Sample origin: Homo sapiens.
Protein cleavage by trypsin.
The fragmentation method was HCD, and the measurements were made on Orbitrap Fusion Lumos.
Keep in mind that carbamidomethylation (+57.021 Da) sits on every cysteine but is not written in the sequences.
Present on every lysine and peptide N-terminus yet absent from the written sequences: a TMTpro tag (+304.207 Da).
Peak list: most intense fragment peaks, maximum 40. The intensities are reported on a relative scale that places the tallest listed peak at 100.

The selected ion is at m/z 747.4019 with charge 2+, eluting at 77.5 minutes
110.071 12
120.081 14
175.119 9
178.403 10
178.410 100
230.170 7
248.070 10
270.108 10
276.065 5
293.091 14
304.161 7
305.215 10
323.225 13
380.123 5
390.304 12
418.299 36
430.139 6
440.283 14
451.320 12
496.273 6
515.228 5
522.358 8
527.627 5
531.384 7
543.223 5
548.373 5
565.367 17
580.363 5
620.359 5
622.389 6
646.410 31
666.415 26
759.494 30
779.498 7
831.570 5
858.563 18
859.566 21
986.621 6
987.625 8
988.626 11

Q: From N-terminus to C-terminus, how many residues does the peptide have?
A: Residue count: 10.

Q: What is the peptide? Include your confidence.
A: LLDLVQQSCN
P(correct): 0.99
Next best: none

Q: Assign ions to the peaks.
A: 276.065 (y2-NH3), 293.091 (y2), 305.215 (tag ion), 380.123 (y3), 390.304 (a1), 418.299 (b1), 531.384 (b2), 646.410 (b3), 759.494 (b4), 858.563 (b5), 986.621 (b6), 987.625 (b6 isotope)

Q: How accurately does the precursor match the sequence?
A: m/z calculated: 747.4013. Resulting error: +0.8 ppm.